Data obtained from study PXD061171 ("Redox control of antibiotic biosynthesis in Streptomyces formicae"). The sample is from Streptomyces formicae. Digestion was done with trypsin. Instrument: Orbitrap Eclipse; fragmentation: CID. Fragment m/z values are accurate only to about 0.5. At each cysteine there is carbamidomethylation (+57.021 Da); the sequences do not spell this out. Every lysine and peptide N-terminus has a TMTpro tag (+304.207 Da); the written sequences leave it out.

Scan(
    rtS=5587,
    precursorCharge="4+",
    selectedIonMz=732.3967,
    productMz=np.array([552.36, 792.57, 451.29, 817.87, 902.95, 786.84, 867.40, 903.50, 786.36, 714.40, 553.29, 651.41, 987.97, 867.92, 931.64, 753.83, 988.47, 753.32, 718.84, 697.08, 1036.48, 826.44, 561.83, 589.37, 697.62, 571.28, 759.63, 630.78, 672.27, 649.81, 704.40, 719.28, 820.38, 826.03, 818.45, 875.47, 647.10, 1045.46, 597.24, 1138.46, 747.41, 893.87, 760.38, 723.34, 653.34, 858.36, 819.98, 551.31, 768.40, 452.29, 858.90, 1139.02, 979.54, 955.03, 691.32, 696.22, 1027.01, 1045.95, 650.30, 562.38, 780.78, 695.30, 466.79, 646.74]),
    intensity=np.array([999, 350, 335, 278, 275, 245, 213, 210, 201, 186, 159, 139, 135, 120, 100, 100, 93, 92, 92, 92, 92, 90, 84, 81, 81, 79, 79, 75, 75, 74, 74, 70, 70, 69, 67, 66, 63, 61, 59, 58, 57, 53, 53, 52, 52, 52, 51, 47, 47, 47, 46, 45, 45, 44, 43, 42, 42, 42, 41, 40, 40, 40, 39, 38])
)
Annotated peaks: 451.29 [y1], 452.29 [y1 M+1], 552.36 [y2], 553.29 [y2 M+1], 561.83 [y7^2], 651.41 [y3], 747.41 [b4], 817.87 [b13^2], 867.40 [b14^2], 902.95 [b15^2], 931.64 [b16^2], 987.97 [b17^2], 1036.48 [b18-H2O^2]
Candidates:
  VLDDQGSGTTEQVVAGIDWVTK - 90%
Modifications: only the fixed ones; Error: -0.1 ppm; Explained intensity: 42%; Backbone bonds with an ion: 9 of 21; From protein: Alkaline serine exoprotease A (KY5_6331, A0A291QHZ8); Protein positions: 222-243; Order not fixed by the main ion series: V1-D4, Q5-V13, D18-W19